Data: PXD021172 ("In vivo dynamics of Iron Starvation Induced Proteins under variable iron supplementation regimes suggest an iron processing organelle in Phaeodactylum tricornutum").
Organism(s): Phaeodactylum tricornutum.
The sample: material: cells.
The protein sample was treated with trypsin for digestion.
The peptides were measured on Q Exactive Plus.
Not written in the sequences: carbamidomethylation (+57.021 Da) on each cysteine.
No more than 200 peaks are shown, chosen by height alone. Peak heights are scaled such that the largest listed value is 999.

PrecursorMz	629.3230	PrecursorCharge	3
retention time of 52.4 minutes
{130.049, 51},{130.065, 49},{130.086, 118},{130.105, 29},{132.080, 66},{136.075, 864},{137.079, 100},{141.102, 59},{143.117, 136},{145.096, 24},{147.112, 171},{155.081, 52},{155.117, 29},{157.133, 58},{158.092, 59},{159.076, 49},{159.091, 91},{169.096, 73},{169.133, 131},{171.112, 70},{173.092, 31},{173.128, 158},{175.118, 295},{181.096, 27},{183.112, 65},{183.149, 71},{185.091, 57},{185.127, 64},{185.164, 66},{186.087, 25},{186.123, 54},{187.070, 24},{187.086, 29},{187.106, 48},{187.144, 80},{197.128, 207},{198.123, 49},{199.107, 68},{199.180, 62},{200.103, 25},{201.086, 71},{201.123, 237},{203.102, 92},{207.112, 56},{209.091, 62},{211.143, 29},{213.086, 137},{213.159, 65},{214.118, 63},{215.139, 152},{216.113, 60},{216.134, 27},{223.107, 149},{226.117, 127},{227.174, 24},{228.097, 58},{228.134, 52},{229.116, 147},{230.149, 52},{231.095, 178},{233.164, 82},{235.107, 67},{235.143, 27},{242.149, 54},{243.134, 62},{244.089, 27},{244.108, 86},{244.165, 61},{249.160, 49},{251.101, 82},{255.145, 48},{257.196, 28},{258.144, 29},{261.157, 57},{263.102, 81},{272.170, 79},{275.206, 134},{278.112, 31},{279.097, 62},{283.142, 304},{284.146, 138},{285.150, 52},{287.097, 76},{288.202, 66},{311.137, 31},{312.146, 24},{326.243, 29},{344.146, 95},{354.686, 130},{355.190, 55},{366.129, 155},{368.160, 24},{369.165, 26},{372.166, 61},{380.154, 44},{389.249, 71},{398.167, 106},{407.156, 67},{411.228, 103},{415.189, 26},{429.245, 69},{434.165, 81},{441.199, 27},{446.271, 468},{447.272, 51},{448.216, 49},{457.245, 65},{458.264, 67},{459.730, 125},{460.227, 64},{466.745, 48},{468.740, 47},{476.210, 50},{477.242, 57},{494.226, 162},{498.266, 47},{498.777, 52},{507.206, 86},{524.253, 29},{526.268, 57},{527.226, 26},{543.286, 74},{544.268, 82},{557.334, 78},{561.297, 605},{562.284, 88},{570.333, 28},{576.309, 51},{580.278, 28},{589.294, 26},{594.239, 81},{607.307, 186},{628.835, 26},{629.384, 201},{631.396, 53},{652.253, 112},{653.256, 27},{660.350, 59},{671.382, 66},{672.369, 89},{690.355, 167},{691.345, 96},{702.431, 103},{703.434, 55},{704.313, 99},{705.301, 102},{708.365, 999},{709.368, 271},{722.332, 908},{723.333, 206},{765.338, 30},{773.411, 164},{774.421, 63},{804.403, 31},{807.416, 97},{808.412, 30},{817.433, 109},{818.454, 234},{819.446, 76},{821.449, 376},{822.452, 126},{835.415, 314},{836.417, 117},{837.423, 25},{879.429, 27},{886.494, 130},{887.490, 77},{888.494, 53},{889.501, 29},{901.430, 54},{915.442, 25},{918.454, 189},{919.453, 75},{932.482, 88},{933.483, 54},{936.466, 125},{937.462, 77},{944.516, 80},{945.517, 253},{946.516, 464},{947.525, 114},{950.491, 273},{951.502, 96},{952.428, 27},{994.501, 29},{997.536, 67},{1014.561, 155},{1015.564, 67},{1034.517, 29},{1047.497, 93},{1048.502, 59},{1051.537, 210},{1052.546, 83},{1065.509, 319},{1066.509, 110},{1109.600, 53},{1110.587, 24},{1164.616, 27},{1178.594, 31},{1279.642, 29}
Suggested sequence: KSYDLDITEIFDGNKK
Certainty: confident
Modified residues: none; Monoisotopic mass: 1884.9469 Da; Intensity explained: 59%; Bonds covered: 14 of 15; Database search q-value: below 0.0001; Residues the ladder does not order: Y3-D4
Fragment ions: y1-NH3 (130.086) | Imm-Y (136.075) | Imm-Y isotope (137.079) | y1 (147.112) | b3-H2O++ (181.096) | internal IT-CO (187.144) | internal IT-H2O (197.128) | b2-H2O (198.123) | b2-NH3 (199.107) | internal DL-CO (201.123) | internal TE-CO (203.102) | internal TE-H2O (213.086) | internal IT (215.139) | b2 (216.134) | internal SY-CO (223.107) | internal DL (229.116) | internal TE (231.095) | internal IF-CO (233.164) | internal FD-CO (235.107) | internal EI (243.134) | internal SY (251.101) | y2-H2O (257.196) | internal IF (261.157) | internal FD (263.102) | y2 (275.206) | internal YD (279.097) | internal DGN (287.097) | internal DLD (344.146) | y6++ (354.686) | y6++ isotope (355.190) | internal SYD (366.129) | y3 (389.249) | y7++ (411.228) | internal DGNK (415.189) | y4-NH3 (429.245) | internal FDGN (434.165) | y4 (446.271) | y4 isotope (447.272) | b8-H2O++ (459.730) | b8-H2O++ isotope (460.227) | y8-H2O++ (466.745) | b8++ (468.740) | b4-H2O (476.210) | b4 (494.226) | internal YDLD (507.206) | b9-H2O++ (524.253) | y9++ (526.268) | y5-H2O (543.286) | y5-NH3 (544.268) | y5 (561.297) | b5-H2O (589.294) | b5 (607.307) | y6-H2O (690.355) | y6-NH3 (691.345) | b6-NH3 (705.301) | y6 (708.365) | y6 isotope (709.368) | b6 (722.332) | b6 isotope (723.333) | y7 (821.449) | y7 isotope (822.452) | b7 (835.415) | b7 isotope (836.417) | b7 2nd isotope (837.423) | y15++ (879.429) | b8-H2O (918.454) | b8-H2O isotope (919.453) | y8-H2O (932.482) | y8-H2O isotope (933.483) | b8 (936.466) | b8 isotope (937.462) | y8 (950.491) | y8 isotope (951.502) | y9-NH3 (1034.517) | b9-H2O (1047.497) | b9-H2O isotope (1048.502) | y9 (1051.537) | y9 isotope (1052.546) | b9 (1065.509) | b9 isotope (1066.509) | y10 (1164.616) | b10 (1178.594) | y11 (1279.642)